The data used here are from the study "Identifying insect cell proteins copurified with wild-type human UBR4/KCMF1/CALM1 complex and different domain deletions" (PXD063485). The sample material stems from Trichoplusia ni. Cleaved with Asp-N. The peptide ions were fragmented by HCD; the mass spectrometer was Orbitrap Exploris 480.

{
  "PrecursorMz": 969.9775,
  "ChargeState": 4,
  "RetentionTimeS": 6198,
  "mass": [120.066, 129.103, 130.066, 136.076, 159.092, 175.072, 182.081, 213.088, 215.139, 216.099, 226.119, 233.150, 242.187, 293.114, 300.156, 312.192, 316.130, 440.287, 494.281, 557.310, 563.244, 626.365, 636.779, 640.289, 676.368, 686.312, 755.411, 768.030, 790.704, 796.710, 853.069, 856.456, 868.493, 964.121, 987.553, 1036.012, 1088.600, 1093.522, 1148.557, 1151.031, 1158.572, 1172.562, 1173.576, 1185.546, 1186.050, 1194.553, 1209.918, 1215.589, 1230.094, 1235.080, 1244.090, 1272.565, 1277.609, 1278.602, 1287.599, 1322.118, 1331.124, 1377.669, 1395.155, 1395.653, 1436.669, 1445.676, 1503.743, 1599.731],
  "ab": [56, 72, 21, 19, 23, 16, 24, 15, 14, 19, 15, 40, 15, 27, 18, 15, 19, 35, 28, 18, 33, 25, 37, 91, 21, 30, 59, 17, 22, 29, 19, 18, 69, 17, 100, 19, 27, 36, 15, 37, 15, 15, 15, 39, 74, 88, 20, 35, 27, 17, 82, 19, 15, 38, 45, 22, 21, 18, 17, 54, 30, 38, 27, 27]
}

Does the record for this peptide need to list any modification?
Yes; carbamidomethylation on C8.

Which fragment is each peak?
y1 120.066
immonium W 159.092
SS internal 175.072
y2-18 215.139
SQ internal 216.099
b2-18 226.119
y2 233.150
LK internal 242.187
TPT internal 300.156
PTL internal 312.192
WE internal 316.130
PTLK internal 440.287
y8^2+ 494.281
LKWE internal 557.310
b10^2+ 563.244
PTLKW internal 626.365
b11^2+ 636.779
b6 640.289
y5 676.368
b12^2+ 686.312
PTLKWE internal 755.411
b21^3+ 796.710
b26^3+ 964.121
y8 987.553
b18^2+ 1036.012
y9 1088.600
b19^2+ 1093.522
b20^2+ 1151.031
b31^3+ 1172.562
b21-18^2+ 1185.546
b21-17^2+ 1186.050
b21^2+ 1194.553
b32^3+ 1215.589
b22-18^2+ 1235.080
b22^2+ 1244.090
b11 1272.565
b23-18^2+ 1278.602
b23^2+ 1287.599
b24-18^2+ 1322.118
b24^2+ 1331.124
b25^2+ 1395.155
b25^2+ isotope 1395.653
b26-18^2+ 1436.669
b26^2+ 1445.676
b14 1599.731

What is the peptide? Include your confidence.
DKAMGHPC(cam)EVFVIDTRTIDDSVSSQTPTLKWEIT
Estimated confidence: 95%

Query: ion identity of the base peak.
m/z 987.553 is labelled y8, which refers to the last 8 residues (PTLKWEIT), charge 1+.

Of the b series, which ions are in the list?
b6, b10, b11, b12, b14, b18, b19, b20, b21, b22, b23, b24, b25, b26, b31 and b32.

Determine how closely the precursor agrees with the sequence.
The calculated m/z is 969.9750, so the error is +2.6 ppm.